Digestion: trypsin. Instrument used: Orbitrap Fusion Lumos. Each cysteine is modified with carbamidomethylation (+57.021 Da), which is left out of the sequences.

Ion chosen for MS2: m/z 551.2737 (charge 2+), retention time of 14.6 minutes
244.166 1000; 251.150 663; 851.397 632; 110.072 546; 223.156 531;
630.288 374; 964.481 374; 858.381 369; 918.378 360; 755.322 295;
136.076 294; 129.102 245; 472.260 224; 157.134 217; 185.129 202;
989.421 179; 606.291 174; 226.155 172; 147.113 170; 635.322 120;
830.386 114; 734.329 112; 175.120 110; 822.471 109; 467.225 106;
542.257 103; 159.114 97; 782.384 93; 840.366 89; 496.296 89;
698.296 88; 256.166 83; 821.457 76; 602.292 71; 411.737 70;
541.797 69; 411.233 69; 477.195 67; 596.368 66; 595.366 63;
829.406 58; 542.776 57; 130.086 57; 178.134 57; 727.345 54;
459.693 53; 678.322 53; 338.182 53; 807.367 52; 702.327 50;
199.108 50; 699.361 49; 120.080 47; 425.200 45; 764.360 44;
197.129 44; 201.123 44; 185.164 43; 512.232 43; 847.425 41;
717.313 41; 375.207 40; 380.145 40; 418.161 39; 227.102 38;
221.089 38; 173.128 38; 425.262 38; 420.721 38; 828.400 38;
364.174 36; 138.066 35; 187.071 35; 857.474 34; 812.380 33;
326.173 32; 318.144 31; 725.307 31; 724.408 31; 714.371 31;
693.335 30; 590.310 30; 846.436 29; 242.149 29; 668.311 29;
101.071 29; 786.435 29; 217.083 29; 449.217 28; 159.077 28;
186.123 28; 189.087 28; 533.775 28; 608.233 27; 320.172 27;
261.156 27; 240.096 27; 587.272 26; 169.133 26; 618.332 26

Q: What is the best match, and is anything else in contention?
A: HLSEYPMPK
Match probability: 0.99

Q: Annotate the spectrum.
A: 110.072 H immonium, 129.102 y1-18, 130.086 y1-17, 136.076 Y immonium, 147.113 y1, 173.128 LS-28 internal, 189.087 SE-28 internal, 201.123 LS internal, 217.083 SE internal, 223.156 a2, 226.155 y2-18, 244.166 y2, 251.150 b2, 320.172 b3-18, 338.182 b3, 364.174 b6^2, 375.207 y3, 380.145 SEY internal, 449.217 b4-18, 467.225 b4, 472.260 y4, 477.195 SEYP internal, 602.292 a5, 630.288 b5, 635.322 y5, 727.345 b6, 764.360 y6, 830.386 a7, 840.366 b7-18, 851.397 y7, 858.381 b7, 964.481 y8